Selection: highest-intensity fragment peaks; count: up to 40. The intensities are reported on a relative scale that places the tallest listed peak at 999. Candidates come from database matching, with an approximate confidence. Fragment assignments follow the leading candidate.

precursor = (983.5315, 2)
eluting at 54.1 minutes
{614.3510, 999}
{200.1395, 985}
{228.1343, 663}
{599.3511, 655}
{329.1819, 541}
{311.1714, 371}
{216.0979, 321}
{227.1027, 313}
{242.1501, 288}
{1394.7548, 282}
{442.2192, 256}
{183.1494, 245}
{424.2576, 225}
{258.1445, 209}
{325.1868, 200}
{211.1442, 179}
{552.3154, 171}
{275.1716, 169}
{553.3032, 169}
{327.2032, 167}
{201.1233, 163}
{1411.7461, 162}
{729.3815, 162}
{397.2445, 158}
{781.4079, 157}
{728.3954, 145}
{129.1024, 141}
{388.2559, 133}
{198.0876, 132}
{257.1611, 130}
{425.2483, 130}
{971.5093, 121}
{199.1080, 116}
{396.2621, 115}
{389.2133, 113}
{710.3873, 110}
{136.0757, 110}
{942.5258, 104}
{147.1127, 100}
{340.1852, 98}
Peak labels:
y1-H2O	129.1024
y1	147.1127
a2	200.1395
b2	228.1343
y2-H2O	257.1611
y2-NH3	258.1445
y2	275.1716
internal PLN	325.1868
b3	327.2032
internal IEP	340.1852
y3	389.2133
y5	599.3511
y6-H2O	710.3873
y6	728.3954
y8	942.5258
y13	1411.7461
Best candidate: NIVDIGPDSLTIEPLNQK
Confidence: 99%
Error: +3.3 ppm | Share of listed intensity explained: 41% | Backbone bonds with an ion: 9 of 17 | Precursor neutral mass: 1965.048 Da | Order not shown by the fragments: N1-I2, D4-I5, G6-L10, T11-I12, P14-L15

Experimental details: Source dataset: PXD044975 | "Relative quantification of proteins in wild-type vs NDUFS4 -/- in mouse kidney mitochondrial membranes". Sample: Mus musculus. Protein cleavage by trypsin. Spectra were recorded on Q Exactive HF using HCD fragmentation.